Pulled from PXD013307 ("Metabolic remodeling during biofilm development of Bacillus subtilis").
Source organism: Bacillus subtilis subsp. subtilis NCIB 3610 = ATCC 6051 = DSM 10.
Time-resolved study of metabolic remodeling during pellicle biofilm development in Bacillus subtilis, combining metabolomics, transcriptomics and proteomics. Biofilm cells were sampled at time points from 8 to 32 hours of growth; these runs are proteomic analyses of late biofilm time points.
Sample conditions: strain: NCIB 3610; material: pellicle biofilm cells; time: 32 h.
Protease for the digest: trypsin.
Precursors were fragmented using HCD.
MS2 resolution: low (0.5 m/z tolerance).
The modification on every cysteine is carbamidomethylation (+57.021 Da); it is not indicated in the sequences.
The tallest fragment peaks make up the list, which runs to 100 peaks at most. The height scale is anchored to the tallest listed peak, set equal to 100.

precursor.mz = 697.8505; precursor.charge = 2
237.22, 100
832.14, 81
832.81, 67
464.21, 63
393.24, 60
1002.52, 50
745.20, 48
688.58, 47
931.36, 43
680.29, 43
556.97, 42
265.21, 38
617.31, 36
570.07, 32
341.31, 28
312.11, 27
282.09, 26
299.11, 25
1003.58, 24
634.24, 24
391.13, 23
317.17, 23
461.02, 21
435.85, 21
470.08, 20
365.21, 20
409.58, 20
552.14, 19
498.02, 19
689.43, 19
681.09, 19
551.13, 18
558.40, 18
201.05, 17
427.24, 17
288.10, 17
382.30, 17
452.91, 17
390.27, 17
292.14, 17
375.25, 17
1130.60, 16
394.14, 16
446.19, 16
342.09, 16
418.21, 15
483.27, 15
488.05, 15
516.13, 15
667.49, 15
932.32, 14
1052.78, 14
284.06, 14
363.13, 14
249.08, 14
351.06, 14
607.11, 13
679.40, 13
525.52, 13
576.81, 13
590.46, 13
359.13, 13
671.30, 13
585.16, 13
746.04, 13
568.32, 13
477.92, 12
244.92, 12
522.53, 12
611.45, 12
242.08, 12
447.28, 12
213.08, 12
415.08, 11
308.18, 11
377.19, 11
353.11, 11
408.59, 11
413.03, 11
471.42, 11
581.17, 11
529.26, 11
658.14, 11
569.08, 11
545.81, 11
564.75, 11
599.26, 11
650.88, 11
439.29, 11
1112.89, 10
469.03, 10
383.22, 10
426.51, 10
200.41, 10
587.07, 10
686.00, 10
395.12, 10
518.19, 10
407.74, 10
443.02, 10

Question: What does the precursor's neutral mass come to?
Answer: Subtract 1.00728 from the m/z and multiply the result by 2: 1393.686 Da.

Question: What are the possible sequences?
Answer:
- TYQAVSGAGNEAVK (0.99)

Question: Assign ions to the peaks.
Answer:
237.22: a2
265.21: b2
317.17: y3
365.21: a3
375.25: b3-H2O
393.24: b3
394.14: b3 iso1
446.19: y4 or b4-H2O
464.21: b4
617.31: y6
745.20: y8
746.04: y8 iso1
832.14: y9
931.36: y10
932.32: y10 iso1
1002.52: y11
1003.58: y11 iso1
1130.60: y12

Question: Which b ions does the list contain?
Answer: b2, b3 and b4.

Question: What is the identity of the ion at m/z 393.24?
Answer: The ion b3 gives the peak at m/z 393.24; it corresponds to the first 3 residues (TYQ), charge 1+.

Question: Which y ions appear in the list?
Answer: y3, y6, y8, y9, y10, y11 and y12.

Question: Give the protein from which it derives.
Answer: Aspartate-semialdehyde dehydrogenase (asd, Q04797), residues 155 to 168.